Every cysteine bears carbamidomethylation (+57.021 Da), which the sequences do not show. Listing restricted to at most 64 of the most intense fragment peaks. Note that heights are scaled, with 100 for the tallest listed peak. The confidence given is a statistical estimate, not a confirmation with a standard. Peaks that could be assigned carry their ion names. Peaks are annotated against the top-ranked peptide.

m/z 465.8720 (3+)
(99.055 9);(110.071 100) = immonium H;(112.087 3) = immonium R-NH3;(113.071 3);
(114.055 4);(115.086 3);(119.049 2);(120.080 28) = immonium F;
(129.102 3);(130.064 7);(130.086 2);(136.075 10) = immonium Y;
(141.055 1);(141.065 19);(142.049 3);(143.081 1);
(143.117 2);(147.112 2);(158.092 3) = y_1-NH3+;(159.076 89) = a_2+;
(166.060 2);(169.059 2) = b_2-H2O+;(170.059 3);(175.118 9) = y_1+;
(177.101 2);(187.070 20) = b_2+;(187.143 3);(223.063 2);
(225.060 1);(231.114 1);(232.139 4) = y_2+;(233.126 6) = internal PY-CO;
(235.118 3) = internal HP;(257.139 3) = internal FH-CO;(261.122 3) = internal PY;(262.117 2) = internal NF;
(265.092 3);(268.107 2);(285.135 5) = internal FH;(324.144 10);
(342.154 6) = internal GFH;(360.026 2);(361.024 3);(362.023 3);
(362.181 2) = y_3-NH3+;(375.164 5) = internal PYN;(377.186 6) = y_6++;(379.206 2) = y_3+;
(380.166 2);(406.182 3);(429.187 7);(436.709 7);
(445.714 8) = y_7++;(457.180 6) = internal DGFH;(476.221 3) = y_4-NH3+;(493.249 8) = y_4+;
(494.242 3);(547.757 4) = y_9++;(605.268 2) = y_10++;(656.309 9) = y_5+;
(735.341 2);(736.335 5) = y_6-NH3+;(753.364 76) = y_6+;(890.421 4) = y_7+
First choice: DADGFHPYNFGR
Confidence: very high, 99%
Next best: n/a
Modified residues: none | Elemental formula: C63H82N18O19 | Error: -4.4 ppm | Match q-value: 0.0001 | Source protein: Bifunctional protein FolD (folD, A0A0K2G8C4) | Protein's organism: Nitrospira moscoviensis | Precursor neutral mass: 1394.594 Da

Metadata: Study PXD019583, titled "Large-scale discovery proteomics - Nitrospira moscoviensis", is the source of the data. In terms of species, the sample is from Nitrospira moscoviensis. Conditions of this sample: run type: fraction series; strain: M-1; genome: NZ_CP011801.1; material: cells; medium: NOB mineral salts medium with nitrite; setting: membrane bioreactor, steady state; extract: soluble protein fraction, high pH reversed-phase fractionated; fraction: high pH fraction 4. The sample was digested using trypsin. Instrument used: Q Exactive.